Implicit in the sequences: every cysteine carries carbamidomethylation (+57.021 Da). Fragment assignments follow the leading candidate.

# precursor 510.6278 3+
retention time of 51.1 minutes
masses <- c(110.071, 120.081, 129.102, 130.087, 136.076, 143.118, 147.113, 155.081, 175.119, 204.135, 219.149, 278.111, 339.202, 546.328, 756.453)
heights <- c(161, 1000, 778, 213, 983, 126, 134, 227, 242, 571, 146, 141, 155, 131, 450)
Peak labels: y1 +K at 147.113, y2 +G at 204.135, y5 +KVD at 546.328, y7 +PI at 756.453, y1-H2O at 129.102, y1-NH3 at 130.087, int(YN) at 278.111, imm(Y) at 136.076
Best hit: QAALIYNPIKVDGK
Match probability: 90%
Other candidates: nothing close
Molecular formula: C70H116N18O20; Monoisotopic mass: 1528.8613 Da; Error: +0.2 ppm; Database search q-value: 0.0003; Neutral mass: 1528.862 Da; Order not shown by the fragments: Q1-N7, P8-I9, K10-D12

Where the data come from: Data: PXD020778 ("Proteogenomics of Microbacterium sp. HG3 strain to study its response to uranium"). The specimen is from Microbacterium sp. The sample: strain: HG3. The peptides result from digestion with trypsin. Run on Q Exactive HF.